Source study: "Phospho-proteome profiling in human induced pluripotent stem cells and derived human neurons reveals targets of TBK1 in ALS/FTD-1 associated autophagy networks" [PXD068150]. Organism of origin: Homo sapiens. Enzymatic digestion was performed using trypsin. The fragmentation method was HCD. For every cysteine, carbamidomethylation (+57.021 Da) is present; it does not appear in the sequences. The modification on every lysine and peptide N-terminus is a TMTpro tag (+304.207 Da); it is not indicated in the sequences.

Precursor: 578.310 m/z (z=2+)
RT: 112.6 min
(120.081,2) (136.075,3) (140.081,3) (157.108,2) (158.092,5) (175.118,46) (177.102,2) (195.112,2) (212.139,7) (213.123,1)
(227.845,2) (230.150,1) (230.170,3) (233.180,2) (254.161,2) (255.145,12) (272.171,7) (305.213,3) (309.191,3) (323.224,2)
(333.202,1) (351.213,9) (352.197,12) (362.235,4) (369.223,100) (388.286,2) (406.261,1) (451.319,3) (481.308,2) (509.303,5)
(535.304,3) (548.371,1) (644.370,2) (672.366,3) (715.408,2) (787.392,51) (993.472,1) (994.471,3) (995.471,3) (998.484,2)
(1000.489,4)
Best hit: GFYDPPR (98%)
Mods: only the fixed ones; Theoretical neutral mass: 1154.6045 Da; Bond coverage: 6 of 6; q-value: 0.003; Taxon: Homo sapiens
Assignments:
(120.081,2) [imm F] (136.075,3) [imm Y] (140.081,3) [?] (157.108,2) [y1-H2O] (158.092,5) [y1-NH3] (175.118,46) [y1] (177.102,2) [?] (195.112,2) [int PP] (212.139,7) [?] (213.123,1) [?]
(227.845,2) [?] (230.150,1) [?] (230.170,3) [?] (233.180,2) [?] (254.161,2) [y2-H2O] (255.145,12) [y2-NH3] (272.171,7) [y2] (305.213,3) [intact tag] (309.191,3) [?] (323.224,2) [?]
(333.202,1) [?] (351.213,9) [y3-H2O] (352.197,12) [y3-NH3] (362.235,4) [b1] (369.223,100) [y3] (388.286,2) [?] (406.261,1) [?] (451.319,3) [?] (481.308,2) [a2] (509.303,5) [b2]
(535.304,3) [?] (548.371,1) [?] (644.370,2) [a3] (672.366,3) [b3] (715.408,2) [?] (787.392,51) [b4] (993.472,1) [?] (994.471,3) [?] (995.471,3) [?] (998.484,2) [?]
(1000.489,4) [?]